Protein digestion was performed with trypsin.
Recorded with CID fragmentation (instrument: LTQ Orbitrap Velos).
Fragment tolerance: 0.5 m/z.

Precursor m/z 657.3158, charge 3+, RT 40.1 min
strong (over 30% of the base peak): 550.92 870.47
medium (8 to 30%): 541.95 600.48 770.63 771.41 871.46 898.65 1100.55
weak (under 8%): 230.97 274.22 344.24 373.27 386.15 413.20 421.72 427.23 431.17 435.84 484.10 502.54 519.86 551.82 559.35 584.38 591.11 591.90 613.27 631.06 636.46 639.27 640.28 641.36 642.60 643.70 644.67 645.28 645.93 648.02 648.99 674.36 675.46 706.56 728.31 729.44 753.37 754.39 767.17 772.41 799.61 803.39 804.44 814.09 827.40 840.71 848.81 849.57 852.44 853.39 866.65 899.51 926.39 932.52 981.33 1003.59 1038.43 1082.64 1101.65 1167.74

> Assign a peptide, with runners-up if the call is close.
TELSPDQVPAEEDGEVVR [0.99]

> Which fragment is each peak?
m/z 274.22: y2
m/z 373.27: y3
m/z 559.35: y5
m/z 674.36: y6
m/z 803.39: y7
m/z 932.52: y8
m/z 1100.55: y10
m/z 550.92: y10^2
m/z 600.48: y11^2
m/z 770.63: y14^2
m/z 814.09: y15^2
m/z 431.17: b4
m/z 771.41: b7
m/z 584.38: b11^2
m/z 648.99: b12^2
m/z 799.61: b15^2
m/z 848.81: b16^2
m/z 898.65: b17^2
m/z 541.95: y10-18^2
m/z 413.20: b4-18
m/z 753.37: b7-18
m/z 852.44: b8-18
m/z 870.47: b8 or y16^2
m/z 675.46: y6 isotope
m/z 754.39: b7-18 isotope
m/z 772.41: b7 isotope
m/z 804.44: y7 isotope
m/z 1101.65: y10 isotope

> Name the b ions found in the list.
b4, b7, b11, b12, b15, b16 and b17.

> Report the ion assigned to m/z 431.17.
The ion b4 gives the peak at m/z 431.17; it corresponds to the first 4 residues (TELS), charge 1+.